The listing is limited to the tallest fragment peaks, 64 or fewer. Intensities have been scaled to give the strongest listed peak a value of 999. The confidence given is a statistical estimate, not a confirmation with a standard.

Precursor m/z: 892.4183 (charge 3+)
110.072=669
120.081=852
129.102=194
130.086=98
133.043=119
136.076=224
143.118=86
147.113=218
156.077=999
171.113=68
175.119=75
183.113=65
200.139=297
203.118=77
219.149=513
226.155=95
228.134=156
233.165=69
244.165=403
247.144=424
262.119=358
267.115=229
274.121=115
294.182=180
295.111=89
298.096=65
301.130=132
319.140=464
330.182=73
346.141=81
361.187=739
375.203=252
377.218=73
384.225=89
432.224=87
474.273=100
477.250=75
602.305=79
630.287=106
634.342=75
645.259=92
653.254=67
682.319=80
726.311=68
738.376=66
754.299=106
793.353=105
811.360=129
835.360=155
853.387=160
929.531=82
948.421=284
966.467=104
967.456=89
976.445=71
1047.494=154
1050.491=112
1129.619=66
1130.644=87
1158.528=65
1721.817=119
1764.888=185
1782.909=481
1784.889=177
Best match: VFNLFSGIEENSYQVHESYIYH
Reliability: fairly confident
Elemental formula: C124H171N29O38 | Cleavages seen: 10 of 21 | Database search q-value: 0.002 | Observed mass: 2674.233 Da | Cleavage: one end was not made by the enzyme
Assigned peaks: 110.072 = imm(H) | 120.081 = imm(F) | 136.076 = imm(Y) | 143.118 = internal GI-CO | 156.077 = y(1) | 171.113 = internal GI | 200.139 = internal NL-CO | 219.149 = a(2) | 228.134 = internal NL | 247.144 = b(2) | 262.119 = internal FN | 301.130 = y(2)-H2O | 319.140 = y(2) | 361.187 = b(3) | 375.203 = internal FNL | 432.224 = y(3) | 474.273 = b(4) | 682.319 = y(5) | 793.353 = y(6)-H2O | 811.360 = y(6) | 948.421 = y(7) | 1047.494 = y(8) | 1158.528 = y(9)-NH3

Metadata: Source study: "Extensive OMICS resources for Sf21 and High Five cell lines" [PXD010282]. Organisms in this study: Spodoptera frugiperda and Trichoplusia ni. Recorded for this sample: strain: Sf21; material: cells; extract: tryptic peptides, high pH reversed-phase prefractionated; method: MaxQuant Andromeda peak list, HCD FTMS. Proteins were proteolysed with trypsin. Multiply charged fragments may be listed at their singly charged m/z, since the data were charge-deconvoluted.